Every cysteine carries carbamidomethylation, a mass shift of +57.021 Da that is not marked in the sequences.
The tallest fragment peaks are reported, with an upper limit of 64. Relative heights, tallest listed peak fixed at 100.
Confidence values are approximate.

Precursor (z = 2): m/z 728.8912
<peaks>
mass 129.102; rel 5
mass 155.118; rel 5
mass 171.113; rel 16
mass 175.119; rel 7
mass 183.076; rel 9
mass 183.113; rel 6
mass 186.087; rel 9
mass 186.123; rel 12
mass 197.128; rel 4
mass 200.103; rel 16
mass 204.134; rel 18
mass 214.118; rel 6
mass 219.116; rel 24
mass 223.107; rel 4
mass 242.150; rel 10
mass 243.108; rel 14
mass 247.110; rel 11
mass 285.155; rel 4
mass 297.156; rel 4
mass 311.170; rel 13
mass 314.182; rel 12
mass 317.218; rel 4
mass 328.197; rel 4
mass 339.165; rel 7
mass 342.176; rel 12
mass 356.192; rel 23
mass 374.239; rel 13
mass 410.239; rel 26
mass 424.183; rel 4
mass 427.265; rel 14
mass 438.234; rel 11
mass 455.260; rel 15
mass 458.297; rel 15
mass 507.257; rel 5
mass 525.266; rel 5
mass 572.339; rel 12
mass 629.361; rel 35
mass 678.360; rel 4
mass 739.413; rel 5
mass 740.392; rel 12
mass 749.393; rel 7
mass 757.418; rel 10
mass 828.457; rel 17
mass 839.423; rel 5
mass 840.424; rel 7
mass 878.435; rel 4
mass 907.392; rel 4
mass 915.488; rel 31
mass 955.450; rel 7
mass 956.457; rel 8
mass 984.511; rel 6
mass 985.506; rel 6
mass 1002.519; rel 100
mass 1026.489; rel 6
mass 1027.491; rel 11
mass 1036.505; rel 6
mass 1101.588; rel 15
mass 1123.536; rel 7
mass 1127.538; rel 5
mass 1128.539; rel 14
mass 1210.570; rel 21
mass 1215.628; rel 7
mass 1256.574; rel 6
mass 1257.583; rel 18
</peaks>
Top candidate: LGANVSSAQGPTGLGK (high, 99%)
Mods: none
Formula: C61H105N19O22
Explained intensity: 63%
Cleavages seen: 12 of 15
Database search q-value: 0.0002
What each peak is: 129.102 = y1-18; 171.113 = b2; 186.087 = internal AN; 186.123 = y2-18; 200.103 = internal AQ; 204.134 = y2; 214.118 = internal NV; 242.150 = b3; 243.108 = internal GAN; 285.155 = internal ANV; 317.218 = y3; 328.197 = a4; 339.165 = b4-17; 342.176 = internal GANV; 356.192 = b4; 374.239 = y4; 427.265 = a5; 438.234 = b5-17; 455.260 = b5; 525.266 = b6-17; 572.339 = y6; 629.361 = y7; 739.413 = y8-18; 740.392 = y8-17; 757.418 = y8; 828.457 = y9; 915.488 = y10; 984.511 = y11-18; 985.506 = y11-18 iso1; 1002.519 = y11; 1101.588 = y12; 1123.536 = b13-17; 1215.628 = y13
Probably mixed in: M(+15.99)VSSGTEATMSAIR, charge 2, m/z 728.84; its peaks: 175.119 = y1; 247.110 = b2; 678.360 = y6; 749.393 = y7; 878.435 = y8; 1036.505 = y10; 1210.570 = y12

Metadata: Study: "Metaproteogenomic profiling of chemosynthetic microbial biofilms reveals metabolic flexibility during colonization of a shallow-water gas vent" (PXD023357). The sample: organism: microbial mat metagenome (Epsilon- and Gammaproteobacteria); material: filamentous microbial biofilm; setting: shallow-water marine gas vent, about 3 m depth; extract: total protein, Laemmli buffer and urea, in-gel trypsin digest; method: label-free nanoLC-MS/MS, C18, Q Exactive HF, data-dependent acquisition. Enzymatic digestion was performed using trypsin.